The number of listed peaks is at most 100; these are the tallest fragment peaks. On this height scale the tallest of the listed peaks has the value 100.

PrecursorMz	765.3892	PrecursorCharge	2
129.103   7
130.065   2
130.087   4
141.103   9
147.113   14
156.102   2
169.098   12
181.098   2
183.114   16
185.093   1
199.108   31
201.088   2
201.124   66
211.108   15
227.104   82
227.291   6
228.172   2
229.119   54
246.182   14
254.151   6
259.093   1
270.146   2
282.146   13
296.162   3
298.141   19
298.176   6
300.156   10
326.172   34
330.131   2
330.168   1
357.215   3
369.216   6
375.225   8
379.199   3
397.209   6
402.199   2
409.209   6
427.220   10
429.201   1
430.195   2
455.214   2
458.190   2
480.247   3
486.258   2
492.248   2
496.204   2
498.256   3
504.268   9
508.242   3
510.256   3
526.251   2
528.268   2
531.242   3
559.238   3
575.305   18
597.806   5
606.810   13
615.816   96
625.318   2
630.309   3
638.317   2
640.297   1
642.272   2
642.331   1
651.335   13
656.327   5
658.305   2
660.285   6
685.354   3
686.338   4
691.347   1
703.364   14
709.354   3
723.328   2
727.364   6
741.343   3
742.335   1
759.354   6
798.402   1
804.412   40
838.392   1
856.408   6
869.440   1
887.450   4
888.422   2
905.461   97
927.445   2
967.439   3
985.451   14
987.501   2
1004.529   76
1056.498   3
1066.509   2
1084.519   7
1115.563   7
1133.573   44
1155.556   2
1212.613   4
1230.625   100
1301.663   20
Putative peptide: EVAPEVTTQAEEVK
Confidence: 0.99
Could also be: none close
Formula: C65H108N16O26
Bonds covered: 12 of 13
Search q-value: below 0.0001
Order not shown by the fragments: E1-V2
Peak identities: [(147.113, "y1"), (246.182, "y2"), (375.225, "y3"), (504.268, "y4"), (575.305, "y5"), (703.364, "y6"), (804.412, "y7"), (905.461, "y8"), (1004.529, "y9"), (1133.573, "y10"), (1230.625, "y11"), (615.816, "y11++"), (1301.663, "y12"), (651.335, "y12++"), (229.119, "b2"), (300.156, "b3"), (397.209, "b4"), (526.251, "b5"), (625.318, "b6"), (1155.556, "b11"), (129.103, "y1-H2O"), (130.087, "y1-NH3"), (228.172, "y2-H2O"), (357.215, "y3-H2O"), (486.258, "y4-H2O"), (685.354, "y6-H2O"), (686.338, "y6-NH3"), (887.450, "y8-H2O"), (987.501, "y9-NH3"), (1115.563, "y10-H2O"), (1212.613, "y11-H2O"), (606.810, "y11-H2O++"), (642.331, "y12-H2O++"), (211.108, "b2-H2O"), (282.146, "b3-H2O"), (379.199, "b4-H2O"), (508.242, "b5-H2O"), (201.124, "a2"), (369.216, "a4"), (498.256, "a5"), (141.103, "int(AP-CO)"), (169.098, "int(AP)"), (199.108, "int(PE-CO)"), (201.088, "int(AE)"), (227.104, "int(PE)"), (259.093, "int(EE)"), (298.141, "int(APE)"), (326.172, "int(PEV)"), (330.131, "int(AEE)"), (330.168, "int(EVT)"), (402.199, "int(TTQA)"), (427.220, "int(PEVT)"), (429.201, "int(AEEV)"), (430.195, "int(TQAE)"), (458.190, "int(QAEE)"), (528.268, "int(PEVTT)"), (656.327, "int(PEVTTQ)")]

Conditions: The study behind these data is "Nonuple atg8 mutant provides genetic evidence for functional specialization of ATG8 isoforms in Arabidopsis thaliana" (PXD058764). The sample comes from Arabidopsis thaliana. Conditions of this sample: strain: Col-0; material: seedlings, 7-day-old; extract: streptavidin pull-down of biotinylated proteins, on-bead trypsin digest. Proteolysis: trypsin. Mass spectrometer: Orbitrap Exploris 480. Fragmentation method: HCD.